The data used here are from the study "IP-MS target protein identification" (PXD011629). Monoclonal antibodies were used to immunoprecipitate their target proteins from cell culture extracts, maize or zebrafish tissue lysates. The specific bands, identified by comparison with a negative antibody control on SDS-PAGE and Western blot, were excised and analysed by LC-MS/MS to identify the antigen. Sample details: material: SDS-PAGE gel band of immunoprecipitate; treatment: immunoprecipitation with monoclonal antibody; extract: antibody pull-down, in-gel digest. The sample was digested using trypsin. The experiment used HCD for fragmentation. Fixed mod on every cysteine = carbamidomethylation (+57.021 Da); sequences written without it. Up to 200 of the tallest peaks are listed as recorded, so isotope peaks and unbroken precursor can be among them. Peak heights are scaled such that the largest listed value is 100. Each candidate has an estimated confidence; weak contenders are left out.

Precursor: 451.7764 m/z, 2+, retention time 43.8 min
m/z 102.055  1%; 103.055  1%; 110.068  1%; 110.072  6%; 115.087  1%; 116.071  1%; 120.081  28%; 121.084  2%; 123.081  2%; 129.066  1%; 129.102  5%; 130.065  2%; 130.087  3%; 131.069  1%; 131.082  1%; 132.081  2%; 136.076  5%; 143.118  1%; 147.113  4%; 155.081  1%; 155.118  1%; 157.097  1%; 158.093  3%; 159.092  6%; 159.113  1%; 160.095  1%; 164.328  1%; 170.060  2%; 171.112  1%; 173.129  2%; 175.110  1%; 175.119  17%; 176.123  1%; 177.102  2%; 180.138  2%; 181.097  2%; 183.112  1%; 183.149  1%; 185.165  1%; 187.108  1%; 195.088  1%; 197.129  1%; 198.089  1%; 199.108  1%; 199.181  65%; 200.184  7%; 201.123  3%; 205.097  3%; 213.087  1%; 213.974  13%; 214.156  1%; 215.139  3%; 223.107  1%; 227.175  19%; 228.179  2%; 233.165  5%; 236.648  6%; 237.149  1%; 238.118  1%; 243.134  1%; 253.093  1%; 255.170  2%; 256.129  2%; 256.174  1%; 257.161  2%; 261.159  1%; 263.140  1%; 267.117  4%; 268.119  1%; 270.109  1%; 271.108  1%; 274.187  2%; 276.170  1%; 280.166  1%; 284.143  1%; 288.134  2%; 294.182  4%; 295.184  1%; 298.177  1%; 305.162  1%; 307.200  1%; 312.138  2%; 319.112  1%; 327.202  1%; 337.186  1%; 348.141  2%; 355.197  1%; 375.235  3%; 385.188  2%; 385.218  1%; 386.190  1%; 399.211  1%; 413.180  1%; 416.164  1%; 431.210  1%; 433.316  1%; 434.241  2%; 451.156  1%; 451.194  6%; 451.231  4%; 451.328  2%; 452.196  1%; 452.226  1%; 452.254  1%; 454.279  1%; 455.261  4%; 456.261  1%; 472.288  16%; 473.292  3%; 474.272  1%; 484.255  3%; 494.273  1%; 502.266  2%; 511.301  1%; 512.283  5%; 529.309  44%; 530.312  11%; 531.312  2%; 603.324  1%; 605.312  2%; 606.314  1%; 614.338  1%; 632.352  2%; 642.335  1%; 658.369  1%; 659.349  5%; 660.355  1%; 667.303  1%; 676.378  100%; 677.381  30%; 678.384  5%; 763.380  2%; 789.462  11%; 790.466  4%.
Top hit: LLFGPTVR (firm, 99%)
Calculated mass: 901.5385 Da | Precursor error: -0.3 ppm | Cleavages seen: 7 of 7 | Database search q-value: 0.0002 | Source protein: Small ribosomal subunit protein uS2m (MRPS2, Q9Y399) | Position in protein: 181-188 | Species: Homo sapiens | Residues the ladder does not order: none
Assigned peaks: 120.081 F immonium | 121.084 F immonium 13C | 155.081 internal-GP | 158.093 y1-NH3 | 171.112 internal-PT-CO | 173.129 internal-TV-CO | 175.119 y1 | 176.123 y1 13C | 177.102 internal-FG-CO | 181.097 internal-PT-H2O | 183.112 internal-TV-H2O | 199.108 internal-PT | 199.181 a2 | 200.184 a2 13C | 201.123 internal-TV | 205.097 internal-FG | 227.175 b2 | 228.179 b2 13C | 233.165 internal-LF-CO | 236.648 y4^2 | 237.149 y4^2 13C | 238.118 internal-GPT-H2O | 256.129 internal-GPT | 257.161 y2-NH3 | 261.159 internal-LF | 274.187 y2 | 280.166 internal-PTV-H2O | 298.177 internal-PTV | 355.197 internal-GPTV | 375.235 y3 | 454.279 y4-H2O | 455.261 y4-NH3 | 456.261 y4-NH3 13C | 472.288 y4 | 473.292 y4 13C | 511.301 y5-H2O | 512.283 y5-NH3 | 529.309 y5 | 530.312 y5 13C | 531.312 y5 13C2 | 658.369 y6-H2O | 659.349 y6-NH3 | 660.355 y6-NH3 13C | 676.378 y6 | 677.381 y6 13C | 678.384 y6 13C2 | 789.462 y7 | 790.466 y7 13C